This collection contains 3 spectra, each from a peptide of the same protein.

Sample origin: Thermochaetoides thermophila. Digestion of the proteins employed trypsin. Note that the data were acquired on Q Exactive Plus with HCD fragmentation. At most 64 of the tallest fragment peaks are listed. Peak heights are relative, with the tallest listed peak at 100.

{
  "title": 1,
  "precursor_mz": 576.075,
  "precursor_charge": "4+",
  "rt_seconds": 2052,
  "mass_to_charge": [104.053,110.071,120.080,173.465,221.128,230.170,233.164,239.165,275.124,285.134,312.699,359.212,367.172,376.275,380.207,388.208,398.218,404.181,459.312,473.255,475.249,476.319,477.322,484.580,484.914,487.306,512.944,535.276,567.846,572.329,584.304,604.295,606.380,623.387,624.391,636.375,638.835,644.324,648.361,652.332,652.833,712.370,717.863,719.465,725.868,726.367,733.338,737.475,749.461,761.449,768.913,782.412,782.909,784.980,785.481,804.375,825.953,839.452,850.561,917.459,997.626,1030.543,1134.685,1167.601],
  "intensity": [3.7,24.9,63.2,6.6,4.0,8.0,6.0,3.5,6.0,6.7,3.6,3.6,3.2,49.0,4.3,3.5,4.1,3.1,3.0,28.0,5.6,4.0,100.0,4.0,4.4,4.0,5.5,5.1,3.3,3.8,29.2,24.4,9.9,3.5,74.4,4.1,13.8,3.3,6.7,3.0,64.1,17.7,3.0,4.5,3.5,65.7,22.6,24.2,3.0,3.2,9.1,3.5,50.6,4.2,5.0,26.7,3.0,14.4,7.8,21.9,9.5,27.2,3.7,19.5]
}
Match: [+229.1629]-ENMEALIHHFLLFTK[+229.1629] - 99%
Labelled peaks: 477.322 -> y2, 624.391 -> y3, 726.367 -> b10++, 652.833 -> b9++, 120.080 -> imm F, 782.909 -> b11++, 376.275 -> y1, 584.304 -> b8++, 473.255 -> b2, 1030.543 -> b7, 804.375 -> b5, 110.071 -> imm H, 604.295 -> b3, 737.475 -> y4, 733.338 -> b4, 917.459 -> b6, 1167.601 -> b8, 839.452 -> b12++, 606.380 -> y3-H2O, 997.626 -> y6, 230.170 -> tag ion, 850.561 -> y5, 285.134 -> int HF, 648.361 -> y14+++, 275.124 -> int HH, 535.276 -> int IHHF, 785.481 -> y11++ M+1, 719.465 -> y4-H2O, 484.914 -> b10+++ M+1, 784.980 -> y11++, 636.375 -> y8++, 398.218 -> int HFL, 484.580 -> b10+++, 1134.685 -> y7, 104.053 -> imm M, 359.212 -> b1, 312.699 -> y3++, 239.165 -> y2++, 388.208 -> int IHH, 567.846 -> y7++, 644.324 -> b9-NH3++, 459.312 -> y2-H2O, 749.461 -> y10++

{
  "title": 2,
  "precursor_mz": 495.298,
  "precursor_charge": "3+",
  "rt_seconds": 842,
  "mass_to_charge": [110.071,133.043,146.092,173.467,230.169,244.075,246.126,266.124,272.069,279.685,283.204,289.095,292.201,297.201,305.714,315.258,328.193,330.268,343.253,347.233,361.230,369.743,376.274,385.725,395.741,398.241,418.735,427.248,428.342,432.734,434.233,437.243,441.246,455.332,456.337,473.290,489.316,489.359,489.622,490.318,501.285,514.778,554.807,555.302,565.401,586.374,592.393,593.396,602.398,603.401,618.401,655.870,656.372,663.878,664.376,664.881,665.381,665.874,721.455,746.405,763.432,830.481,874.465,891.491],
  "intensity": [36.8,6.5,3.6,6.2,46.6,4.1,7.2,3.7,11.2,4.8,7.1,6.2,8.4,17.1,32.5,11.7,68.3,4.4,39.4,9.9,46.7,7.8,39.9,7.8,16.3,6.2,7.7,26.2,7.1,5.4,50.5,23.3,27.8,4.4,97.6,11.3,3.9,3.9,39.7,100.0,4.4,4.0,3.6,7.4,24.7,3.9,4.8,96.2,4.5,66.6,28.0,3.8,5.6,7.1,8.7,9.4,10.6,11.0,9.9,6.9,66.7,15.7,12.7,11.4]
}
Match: [+229.1629]-IIHQC[+57.0215]LNK[+229.1629] - 99%
Labelled peaks: 490.318 -> y2, 456.337 -> b2, 593.396 -> b3, 763.432 -> y4, 603.401 -> y3, 361.230 -> b4++, 230.169 -> tag ion, 376.274 -> y1, 489.622 -> prec-NH3+++, 343.253 -> b1, 110.071 -> imm H, 441.246 -> b5++, 565.401 -> a3, 297.201 -> b3++, 874.465 -> y5-NH3, 315.258 -> a1, 891.491 -> y5, 473.290 -> y2-NH3, 721.455 -> b4, 428.342 -> a2, 746.405 -> y4-NH3, 133.043 -> imm C(cam), 289.095 -> int QC[+57.0215], 432.734 -> b5-NH3++, 514.778 -> y6++, 586.374 -> y3-NH3, 266.124 -> int HQ, 554.807 -> b7++

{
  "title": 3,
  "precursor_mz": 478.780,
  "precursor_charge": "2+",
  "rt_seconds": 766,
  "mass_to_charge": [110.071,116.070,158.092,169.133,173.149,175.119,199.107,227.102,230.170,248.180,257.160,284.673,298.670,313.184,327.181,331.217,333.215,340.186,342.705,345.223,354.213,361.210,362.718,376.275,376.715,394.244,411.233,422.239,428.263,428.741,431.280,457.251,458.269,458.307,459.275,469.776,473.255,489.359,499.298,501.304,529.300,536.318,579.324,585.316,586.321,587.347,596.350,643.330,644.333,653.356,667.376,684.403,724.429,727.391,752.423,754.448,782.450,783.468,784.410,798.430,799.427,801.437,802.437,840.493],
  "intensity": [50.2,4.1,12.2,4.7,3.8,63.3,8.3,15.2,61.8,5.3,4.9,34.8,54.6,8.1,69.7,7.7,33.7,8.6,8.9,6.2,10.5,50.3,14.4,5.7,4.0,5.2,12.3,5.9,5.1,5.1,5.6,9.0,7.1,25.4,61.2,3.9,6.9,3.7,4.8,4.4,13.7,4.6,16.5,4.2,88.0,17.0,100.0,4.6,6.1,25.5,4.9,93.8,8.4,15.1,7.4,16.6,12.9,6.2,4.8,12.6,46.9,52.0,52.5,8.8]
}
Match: [+229.1629]-MPAGPVR - 99%
Labelled peaks: 596.350 -> y6, 586.321 -> b4, 175.119 -> y1, 230.170 -> tag ion, 361.210 -> b1, 333.215 -> a1, 579.324 -> y6-NH3, 529.300 -> b3, 411.233 -> y4-NH3, 158.092 -> y1-NH3, 354.213 -> y3-NH3, 422.239 -> int PAGPV, 428.263 -> y4, 257.160 -> y2-NH3, 499.298 -> y5, 501.304 -> a3, 469.776 -> prec-H2O++

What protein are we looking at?
NADH-ubiquinone oxidoreductase 49 kDa subunit-like protein (CTHT_0057080, G0SCG0, Chaetomium thermophilum).

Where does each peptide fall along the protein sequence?
IIHQCLNK (386-393), MPAGPVR (394-400), ENMEALIHHFLLFTK (416-430).

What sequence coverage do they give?
6%, that is 30 of 506 residues.